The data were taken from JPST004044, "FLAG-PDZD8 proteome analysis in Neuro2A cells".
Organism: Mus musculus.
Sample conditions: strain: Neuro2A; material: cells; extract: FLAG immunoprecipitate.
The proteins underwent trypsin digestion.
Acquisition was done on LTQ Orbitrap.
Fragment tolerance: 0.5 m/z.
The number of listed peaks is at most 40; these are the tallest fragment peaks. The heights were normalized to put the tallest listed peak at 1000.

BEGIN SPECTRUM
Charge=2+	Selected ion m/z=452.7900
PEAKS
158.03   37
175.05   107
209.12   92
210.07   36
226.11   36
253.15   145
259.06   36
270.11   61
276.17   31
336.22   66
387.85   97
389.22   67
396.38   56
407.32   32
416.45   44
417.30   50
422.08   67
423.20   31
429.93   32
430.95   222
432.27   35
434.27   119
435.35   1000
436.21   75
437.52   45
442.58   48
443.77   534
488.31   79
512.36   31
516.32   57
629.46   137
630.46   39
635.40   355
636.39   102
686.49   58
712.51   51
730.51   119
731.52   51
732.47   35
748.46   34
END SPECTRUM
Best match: LRFVLTR
Assignment confidence: 99%
PTMs: none; Mass error: +0.0 ppm; Cleavages seen: 6 of 6; Protein: PDZ domain-containing protein 8 (Pdzd8, B9EJ80); Location: 228-234; Species: Mus musculus; Precursor neutral mass: 903.565 Da
Marked peaks: {"y1": 175.05, "y2": 276.17, "y5": 635.40, "y6 2+": 396.38, "b2": 270.11, "b3": 417.30, "b4": 516.32, "b5": 629.46, "b6": 730.51, "y1-NH3": 158.03, "b2-NH3": 253.15, "b6-H2O": 712.51, "parent-H2O 2+": 443.77, "b5 isotope": 630.46, "y5 isotope": 636.39, "b6 isotope": 731.52}